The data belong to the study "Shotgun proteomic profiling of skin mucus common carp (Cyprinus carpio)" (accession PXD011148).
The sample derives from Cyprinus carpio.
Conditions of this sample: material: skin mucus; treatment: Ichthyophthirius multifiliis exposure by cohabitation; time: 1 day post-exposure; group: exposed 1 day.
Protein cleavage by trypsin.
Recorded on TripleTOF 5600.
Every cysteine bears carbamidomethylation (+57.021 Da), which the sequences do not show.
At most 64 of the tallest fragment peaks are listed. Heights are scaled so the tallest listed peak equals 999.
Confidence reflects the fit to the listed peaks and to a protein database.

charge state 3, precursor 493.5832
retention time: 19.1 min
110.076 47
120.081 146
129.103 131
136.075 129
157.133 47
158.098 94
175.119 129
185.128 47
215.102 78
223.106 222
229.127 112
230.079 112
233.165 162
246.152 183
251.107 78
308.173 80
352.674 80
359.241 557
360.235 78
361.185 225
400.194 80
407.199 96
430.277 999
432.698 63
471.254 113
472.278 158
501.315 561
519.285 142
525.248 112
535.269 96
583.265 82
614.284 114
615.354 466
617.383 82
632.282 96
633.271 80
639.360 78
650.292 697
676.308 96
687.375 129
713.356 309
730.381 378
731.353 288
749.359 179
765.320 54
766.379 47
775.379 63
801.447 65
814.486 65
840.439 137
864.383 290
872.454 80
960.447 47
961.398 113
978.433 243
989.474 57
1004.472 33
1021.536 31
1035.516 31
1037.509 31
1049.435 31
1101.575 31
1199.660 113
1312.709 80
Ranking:
1) SYRQDVDNAALAR: very strong, 99%
Modifications: none; Theoretical neutral mass: 1477.7274 Da; Precursor error: +0.3 ppm; Intensity explained: 68%; Measured neutral mass: 1477.728 Da; Residues whose order the peaks leave open: S1-Y2
Assigned peaks:
136.075	Y immonium
157.133	int. AL-CO
175.119	y1+
185.128	int. AL
215.102	int. DV
223.106	a2+
229.127	y2-NH3+
230.079	int. DN
246.152	y2+
251.107	b2+
359.241	y3+
400.194	int. RQD
407.199	b3+
430.277	y4+
432.698	b7++
501.315	y5+
535.269	b4+
615.354	y6+
632.282	b5-H2O+
633.271	b5-NH3+
650.292	b5+
713.356	y7-NH3+
730.381	y7+
731.353	b6-H2O+
749.359	b6+
864.383	b7+
961.398	b8-NH3+
978.433	b8+